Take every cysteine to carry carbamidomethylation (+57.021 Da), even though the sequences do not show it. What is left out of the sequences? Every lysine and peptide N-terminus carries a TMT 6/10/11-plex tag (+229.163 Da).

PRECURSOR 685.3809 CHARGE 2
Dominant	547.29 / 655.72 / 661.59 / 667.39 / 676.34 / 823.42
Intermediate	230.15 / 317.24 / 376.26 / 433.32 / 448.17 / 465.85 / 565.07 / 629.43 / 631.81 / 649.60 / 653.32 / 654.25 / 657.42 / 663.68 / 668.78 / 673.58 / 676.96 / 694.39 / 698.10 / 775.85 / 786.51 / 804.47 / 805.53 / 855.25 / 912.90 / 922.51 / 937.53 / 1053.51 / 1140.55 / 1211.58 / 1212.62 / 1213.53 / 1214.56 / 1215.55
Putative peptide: SMVEFNGK (high, 99%)
Modifications: only the fixed ones
Chemical formula: C55[13C]8H102N12[15N]2O17S
Precursor error: -0.3 ppm
Bond coverage: 6 of 7
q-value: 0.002
Precursor neutral mass: 1368.747 Da
Explained peaks: 317.24 b_1 | 376.26 y_1 | 433.32 y_2 | 448.17 b_2 | 547.29 y_3 or b_3 | 694.39 y_4 | 823.42 y_5 | 922.51 y_6 | 937.53 b_6 | 1053.51 y_7

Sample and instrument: Biological source: Homo sapiens. Recorded for this sample: run type: fraction series; strain: Jurkat; material: cells; health: T-cell acute lymphoblastic leukemia cell line; time: 4 hours; tmt channels: vehicle (DMSO) x3, ALV1 1 µM, ALV2 1 µM; fraction: 5. Protease: trypsin. Spectra were recorded on Orbitrap Fusion Lumos using CID fragmentation. MS2 resolution: low (0.5 m/z tolerance).